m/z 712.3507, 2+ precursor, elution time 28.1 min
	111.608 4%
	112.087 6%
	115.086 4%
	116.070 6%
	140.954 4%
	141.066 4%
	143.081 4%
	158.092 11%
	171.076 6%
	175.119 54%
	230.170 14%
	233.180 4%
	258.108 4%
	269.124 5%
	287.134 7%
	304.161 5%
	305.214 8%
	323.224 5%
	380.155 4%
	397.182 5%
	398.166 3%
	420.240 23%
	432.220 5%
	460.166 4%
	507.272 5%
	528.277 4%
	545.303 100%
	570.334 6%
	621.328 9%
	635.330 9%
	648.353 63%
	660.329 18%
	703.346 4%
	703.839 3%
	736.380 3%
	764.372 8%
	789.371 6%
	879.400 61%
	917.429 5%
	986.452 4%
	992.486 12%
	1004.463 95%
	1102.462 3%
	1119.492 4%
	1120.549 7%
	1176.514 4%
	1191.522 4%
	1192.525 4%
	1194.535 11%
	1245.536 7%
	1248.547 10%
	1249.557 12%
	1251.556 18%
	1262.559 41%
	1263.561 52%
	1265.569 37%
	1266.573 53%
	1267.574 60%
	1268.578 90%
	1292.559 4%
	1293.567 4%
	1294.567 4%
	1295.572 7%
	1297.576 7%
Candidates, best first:
#1 (tmtpro)-DSQEDLQER, firm, 99%
Theoretical neutral mass: 1422.6911 Da
Precursor error: -3.0 ppm
Explained intensity: 44%
Cleavages seen: 8 of 8
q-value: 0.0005
Observed mass: 1422.687 Da
Fragment ions:
545.303  y4
1004.463  y8
879.400  b5
175.119  y1
420.240  b1
660.329  y5
992.486  b6
158.092  y1-NH3
635.330  b3
764.372  b4
305.214  whole tag
1120.549  b7
287.134  y2-NH3
112.087  R-NH3 immonium
789.371  y6
507.272  b2
917.429  y7
304.161  y2
432.220  y3
528.277  y4-NH3
986.452  y8-H2O
703.346  precursor-H2O++
258.108  internal QE
460.166  internal SQED
736.380  a4
703.839  precursor-NH3++

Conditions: The sample is from Homo sapiens. Proteolysis: trypsin. Fragmentation by HCD; spectra measured on Orbitrap Exploris 480.